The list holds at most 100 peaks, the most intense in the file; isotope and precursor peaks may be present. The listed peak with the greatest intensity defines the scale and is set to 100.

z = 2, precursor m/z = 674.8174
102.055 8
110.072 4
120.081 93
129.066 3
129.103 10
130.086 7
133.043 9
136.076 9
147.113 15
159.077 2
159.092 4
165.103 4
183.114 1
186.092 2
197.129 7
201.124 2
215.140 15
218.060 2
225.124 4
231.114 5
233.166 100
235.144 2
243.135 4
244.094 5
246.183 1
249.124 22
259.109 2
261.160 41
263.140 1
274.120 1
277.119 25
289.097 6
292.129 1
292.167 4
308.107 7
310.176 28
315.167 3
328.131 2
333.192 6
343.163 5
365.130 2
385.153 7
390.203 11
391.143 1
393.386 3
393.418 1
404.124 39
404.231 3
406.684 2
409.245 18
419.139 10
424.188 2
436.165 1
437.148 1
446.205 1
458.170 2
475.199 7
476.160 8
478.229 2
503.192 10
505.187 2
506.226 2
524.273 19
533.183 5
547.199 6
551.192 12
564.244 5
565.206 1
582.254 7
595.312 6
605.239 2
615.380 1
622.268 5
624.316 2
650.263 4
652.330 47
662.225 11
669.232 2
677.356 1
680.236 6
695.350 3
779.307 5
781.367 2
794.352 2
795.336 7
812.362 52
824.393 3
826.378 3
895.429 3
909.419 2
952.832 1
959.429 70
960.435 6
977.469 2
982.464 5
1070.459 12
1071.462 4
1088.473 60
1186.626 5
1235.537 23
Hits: {"IFEFC(cam)GADVYK": "99%"}
Mods: carbamidomethylation on C5 | Formula: C63H89N13O18S | Mass error: +2.5 ppm | Bond coverage: 10 of 10 | Protein match: Arginine--tRNA ligase (argS, A0AAE6IVN8) | Residues: 155-165 | Neutral mass: 1347.620 Da | Order not shown by the fragments: none
Fragment matches:
147.113  y1+
310.176  y2+
409.245  y3+
524.273  y4+
595.312  y5+
652.330  y6+
812.362  y7+
406.684  y7++
959.429  y8+
1088.473  y9+
1235.537  y10+
261.160  b2+
390.203  b3+
129.103  y1-H2O+
130.086  y1-NH3+
292.167  y2-H2O+
794.352  y7-H2O+
795.336  y7-NH3+
1070.459  y9-H2O+
233.166  a2+
129.066  internal GA
218.060  internal C(cam)G
235.144  internal VY-CO
244.094  internal GAD
249.124  internal FE-CO
259.109  internal FE-H2O
263.140  internal VY
277.119  internal FE
289.097  internal C(cam)GA
308.107  internal FC(cam)
343.163  internal GADV
365.130  internal FC(cam)G
404.124  internal C(cam)GAD
419.139  internal EFC(cam)-H2O
424.188  internal FEF
436.165  internal FC(cam)GA
437.148  internal EFC(cam)
102.055  imm(E)
120.081  imm(F)
133.043  imm(C(cam))
136.076  imm(Y)
960.435  y8+ 13C
1071.462  y9-H2O+ 13C
Another precursor seems to contribute: EVEHSPFTLSAEAGYAWK, charge 3, m/z 674.66; its peaks: y2+ 333.192, y3+ 404.231, b5+ 582.254, y5+ 624.316, y6+ 695.350, y7+ 824.393, b7+ 826.378, y8+ 895.429, y9+ 982.464

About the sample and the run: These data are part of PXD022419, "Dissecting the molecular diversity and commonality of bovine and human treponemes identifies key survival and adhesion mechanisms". Sample details: organism: Treponema phagedenis; material: cell pellet. Proteolysis was carried out with trypsin. The instrument was Q Exactive.